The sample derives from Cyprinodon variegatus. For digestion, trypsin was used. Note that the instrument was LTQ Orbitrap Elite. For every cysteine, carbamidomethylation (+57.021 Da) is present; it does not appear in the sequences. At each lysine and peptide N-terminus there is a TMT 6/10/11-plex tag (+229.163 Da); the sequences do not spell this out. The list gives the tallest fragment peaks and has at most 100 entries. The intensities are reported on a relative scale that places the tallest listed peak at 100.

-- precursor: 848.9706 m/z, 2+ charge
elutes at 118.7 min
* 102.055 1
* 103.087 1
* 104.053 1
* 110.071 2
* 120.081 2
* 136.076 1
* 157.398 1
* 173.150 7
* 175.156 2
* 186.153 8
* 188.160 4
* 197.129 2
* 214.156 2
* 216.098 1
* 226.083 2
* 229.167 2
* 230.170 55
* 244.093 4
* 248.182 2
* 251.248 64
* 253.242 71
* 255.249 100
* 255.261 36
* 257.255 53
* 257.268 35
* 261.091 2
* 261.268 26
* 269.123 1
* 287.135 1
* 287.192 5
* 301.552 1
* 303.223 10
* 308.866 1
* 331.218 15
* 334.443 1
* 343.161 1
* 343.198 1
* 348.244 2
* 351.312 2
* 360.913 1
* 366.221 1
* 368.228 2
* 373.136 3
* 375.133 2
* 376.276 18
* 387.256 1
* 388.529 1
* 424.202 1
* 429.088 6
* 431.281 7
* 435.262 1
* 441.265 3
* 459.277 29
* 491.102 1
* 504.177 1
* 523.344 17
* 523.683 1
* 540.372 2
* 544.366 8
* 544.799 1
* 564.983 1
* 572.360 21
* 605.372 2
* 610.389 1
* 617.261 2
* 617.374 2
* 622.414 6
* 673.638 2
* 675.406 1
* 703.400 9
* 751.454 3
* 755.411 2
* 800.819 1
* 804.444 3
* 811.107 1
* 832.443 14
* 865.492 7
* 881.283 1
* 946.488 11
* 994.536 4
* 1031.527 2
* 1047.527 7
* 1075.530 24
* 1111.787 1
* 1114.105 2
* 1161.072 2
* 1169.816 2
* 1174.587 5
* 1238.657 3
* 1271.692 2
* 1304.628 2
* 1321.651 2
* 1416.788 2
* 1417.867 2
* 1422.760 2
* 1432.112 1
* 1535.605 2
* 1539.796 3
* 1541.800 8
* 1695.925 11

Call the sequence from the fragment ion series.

Precursor: m/z 848.9706; charge: 2+; neutral mass: 1695.927 Da.

We read the y series from the C-terminus, starting from water plus a proton (19.018):
y1 376.276: +357.258 = K(+229.16)
y2 523.344: +147.068 = F
y3 622.414: +99.070 = V
y4 751.454: +129.040 = E
y5 865.492: +114.038 = N
y6 994.536: +129.044 = E
y8 1238.657: +244.121 = possibly F + P, or L/I + M (order not shown)
End of the y ladder to MH+: 458.28 = possibly Q + T, after taking off the terminal +229.16 (order not shown)

Starting from a proton (1.007), the b series reads from the N-terminus:
b1 331.218: +330.211 = T with the terminal +229.16
b2 459.277: +128.059 = Q
b3 572.360: +113.083 = L/I
b4 703.400: +131.040 = M
b5 832.443: +129.043 = E
b6 946.488: +114.045 = N
b7 1075.530: +129.042 = E
b8 1174.587: +99.057 = V
b9 1321.651: +147.064 = F
The whole peptide (MH+ - H2O) lies 357.27 above the last b ion, matching K(+229.16)

The peptide TQLMENEVFK is the match, with a theoretical mass of 1695.927 Da. The mass differences alone cannot distinguish L from I.

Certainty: 99%
Fragment ions: 102.055 (immonium E), 104.053 (immonium M), 120.081 (immonium F), 230.170 (tag ion), 303.223 (a1), 331.218 (b1), 343.161 (internal NEV), 373.136 (internal ENE), 375.133 (internal MEN), 376.276 (y1), 431.281 (a2), 441.265 (b2-H2O), 459.277 (b2), 504.177 (internal MENE), 523.344 (y2), 544.366 (a3), 572.360 (b3), 622.414 (y3), 675.406 (a4), 703.400 (b4), 751.454 (y4), 804.444 (a5), 832.443 (b5), 865.492 (y5), 946.488 (b6), 994.536 (y6), 1047.527 (a7), 1075.530 (b7), 1174.587 (b8), 1238.657 (y8), 1304.628 (b9-NH3), 1321.651 (b9)